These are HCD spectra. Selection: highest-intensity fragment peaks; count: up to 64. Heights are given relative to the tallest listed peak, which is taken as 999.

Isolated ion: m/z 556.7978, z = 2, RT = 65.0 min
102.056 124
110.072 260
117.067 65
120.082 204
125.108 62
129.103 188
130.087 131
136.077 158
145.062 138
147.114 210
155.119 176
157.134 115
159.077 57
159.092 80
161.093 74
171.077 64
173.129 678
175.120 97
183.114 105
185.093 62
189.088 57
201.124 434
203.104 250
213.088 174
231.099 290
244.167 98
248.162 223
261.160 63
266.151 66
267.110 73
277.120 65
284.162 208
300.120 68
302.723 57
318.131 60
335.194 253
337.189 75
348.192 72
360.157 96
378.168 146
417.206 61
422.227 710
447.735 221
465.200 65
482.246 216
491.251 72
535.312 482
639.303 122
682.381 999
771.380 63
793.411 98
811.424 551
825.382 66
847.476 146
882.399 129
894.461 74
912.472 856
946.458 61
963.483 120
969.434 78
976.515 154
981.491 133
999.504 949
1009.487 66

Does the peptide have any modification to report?
None to report.

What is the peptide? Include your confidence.
LSTEFISSTK
Confidence in the match: confident
Alternative assignments: none found

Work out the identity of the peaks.
| m/z | ion |
|---|---|
| 102.056 | imm(E) |
| 120.082 | imm(F) |
| 129.103 | y1-H2O |
| 130.087 | y1-NH3 |
| 147.114 | y1 |
| 161.093 | ST-CO internal |
| 171.077 | ST-H2O internal |
| 173.129 | a2 |
| 183.114 | b2-H2O |
| 189.088 | ST internal |
| 201.124 | b2 |
| 203.104 | TE-CO internal |
| 213.088 | TE-H2O internal |
| 231.099 | TE internal |
| 248.162 | y2 |
| 261.160 | FI internal |
| 277.120 | EF internal |
| 284.162 | b3-H2O |
| 300.120 | STE-H2O internal |
| 318.131 | STE internal |
| 335.194 | y3 |
| 348.192 | FIS internal |
| 360.157 | TEF-H2O internal |
| 378.168 | TEF internal |
| 422.227 | y4 |
| 447.735 | y8-H2O^2 |
| 465.200 | STEF internal |
| 491.251 | y9-H2O^2 |
| 535.312 | y5 |
| 682.381 | y6 |
| 793.411 | y7-H2O |
| 811.424 | y7 |
| 894.461 | y8-H2O |
| 912.472 | y8 |
| 981.491 | y9-H2O |
| 999.504 | y9 |

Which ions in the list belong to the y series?
y1, y2, y3, y4, y5, y6, y7, y8 and y9.